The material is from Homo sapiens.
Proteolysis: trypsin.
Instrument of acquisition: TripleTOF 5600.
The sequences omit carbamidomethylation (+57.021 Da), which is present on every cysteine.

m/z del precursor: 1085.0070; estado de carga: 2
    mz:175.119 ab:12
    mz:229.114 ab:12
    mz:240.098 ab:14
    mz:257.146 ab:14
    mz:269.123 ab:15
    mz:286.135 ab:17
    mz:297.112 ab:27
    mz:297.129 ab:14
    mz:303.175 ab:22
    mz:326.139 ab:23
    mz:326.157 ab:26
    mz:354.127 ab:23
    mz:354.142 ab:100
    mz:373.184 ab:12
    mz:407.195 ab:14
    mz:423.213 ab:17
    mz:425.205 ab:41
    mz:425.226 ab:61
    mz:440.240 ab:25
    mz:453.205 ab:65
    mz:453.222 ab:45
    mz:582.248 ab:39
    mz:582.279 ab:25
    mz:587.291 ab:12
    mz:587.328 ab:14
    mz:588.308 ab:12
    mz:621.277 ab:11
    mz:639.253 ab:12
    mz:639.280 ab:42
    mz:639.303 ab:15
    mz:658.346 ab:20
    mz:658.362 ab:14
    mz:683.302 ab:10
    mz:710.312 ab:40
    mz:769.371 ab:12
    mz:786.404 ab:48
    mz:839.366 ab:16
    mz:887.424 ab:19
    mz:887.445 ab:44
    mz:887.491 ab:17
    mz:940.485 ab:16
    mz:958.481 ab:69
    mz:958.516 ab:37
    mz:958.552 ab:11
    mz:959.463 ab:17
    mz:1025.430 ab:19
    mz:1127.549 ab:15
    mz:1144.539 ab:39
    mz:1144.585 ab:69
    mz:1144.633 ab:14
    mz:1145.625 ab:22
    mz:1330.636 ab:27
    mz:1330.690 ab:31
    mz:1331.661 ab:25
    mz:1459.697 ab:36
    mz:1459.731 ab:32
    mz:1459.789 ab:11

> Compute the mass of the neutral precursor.
Applying (m/z − 1.00728) × 2 yields 2167.999 Da.

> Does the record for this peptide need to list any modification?
Yes, as follows: cyclisation to pyroglutamate on the N-terminus.

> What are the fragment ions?
mz,ion
175.119,y_1 +R
303.175,y_2 +Q
440.240,y_3 +H
658.346,y_5 +AF
786.404,y_6 +Q
887.445,y_7 +T
958.481,y_8 +A
1144.585,y_9 +W
1330.636,y_10 +W
1459.697,y_11 +E
240.098,b_3 +[-17.0265]-QGA
354.142,b_5 +GG
453.205,b_6 +V
582.248,b_7 +E
639.280,b_8 +G
710.312,b_9 +A
839.366,b_10 +E
1025.430,b_11 +W
423.213,y_3-17
769.371,y_6-17
940.485,y_8-18
1127.549,y_9-17

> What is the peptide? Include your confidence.
  [-17.0265]-QGAGGVEGAEWWATQAFHQR [0.99]

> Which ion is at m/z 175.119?
m/z 175.119 represents y_1, namely the last residue (R), charge 1+.